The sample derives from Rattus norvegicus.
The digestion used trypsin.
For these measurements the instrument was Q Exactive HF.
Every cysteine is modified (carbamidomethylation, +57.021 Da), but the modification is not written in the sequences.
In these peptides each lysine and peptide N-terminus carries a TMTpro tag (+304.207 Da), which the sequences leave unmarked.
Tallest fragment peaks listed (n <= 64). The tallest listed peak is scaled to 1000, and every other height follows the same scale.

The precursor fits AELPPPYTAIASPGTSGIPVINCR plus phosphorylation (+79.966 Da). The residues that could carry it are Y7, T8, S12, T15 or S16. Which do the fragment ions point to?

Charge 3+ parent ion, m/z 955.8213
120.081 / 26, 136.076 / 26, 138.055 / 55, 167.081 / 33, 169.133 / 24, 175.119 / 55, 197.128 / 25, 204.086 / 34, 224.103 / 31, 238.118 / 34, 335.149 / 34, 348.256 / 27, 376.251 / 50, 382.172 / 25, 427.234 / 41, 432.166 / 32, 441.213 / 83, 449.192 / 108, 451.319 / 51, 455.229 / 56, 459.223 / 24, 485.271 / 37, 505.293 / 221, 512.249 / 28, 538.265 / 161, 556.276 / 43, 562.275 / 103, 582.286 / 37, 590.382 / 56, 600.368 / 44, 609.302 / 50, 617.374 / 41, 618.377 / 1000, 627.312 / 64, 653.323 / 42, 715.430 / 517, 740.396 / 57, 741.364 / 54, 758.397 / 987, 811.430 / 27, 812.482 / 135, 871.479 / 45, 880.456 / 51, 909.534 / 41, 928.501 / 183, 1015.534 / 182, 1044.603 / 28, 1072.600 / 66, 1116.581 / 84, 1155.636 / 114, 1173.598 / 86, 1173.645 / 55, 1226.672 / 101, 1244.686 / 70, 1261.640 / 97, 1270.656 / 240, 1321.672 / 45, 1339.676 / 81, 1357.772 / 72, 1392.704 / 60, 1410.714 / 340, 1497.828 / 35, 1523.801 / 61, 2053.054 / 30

With the modification on S12 there is a fit to y10 at 1116.581, y11 at 1173.598 and y12 at 1270.656; with it on T15 there is not. Placement on S12 fits b8 at 1173.645, b9 at 1244.686 and b10 at 1357.772; placement on T8 does not. Localization to S12 is in line with y9 at 1015.534, y11 at 1173.598 and y12 at 1270.656; localization to S16 is not. The site turns out to be S12: AELPPPYTAIAS[+79.9663]PGTSGIPVINCR.

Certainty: 99%
Fragment assignments:
136.076  imm Y
169.133  internal PV-CO
175.119  y1
197.128  internal PV
335.149  y2
348.256  a1
376.251  b1
432.166  y3-NH3
449.192  y3
455.229  internal PPPY
459.223  internal PPYT
505.293  b2
556.276  internal PPPYT
562.275  y4
590.382  a3
600.368  b3-H2O
618.377  b3
627.312  y12-NH3²⁺
715.430  b4
741.364  y6-NH3
758.397  y6
812.482  b5
871.479  y7
909.534  b6
928.501  y8
1015.534  y9
1044.603  a7
1072.600  b7
1116.581  y10
1155.636  b8-H2O
1173.598  y11
1173.645  b8
1226.672  b9-H2O
1244.686  b9
1270.656  y12
1339.676  y13-H3PO4
1357.772  b10
1410.714  y14-H3PO4
1497.828  b12-H3PO4
1523.801  y15-H3PO4
2053.054  y20-H3PO4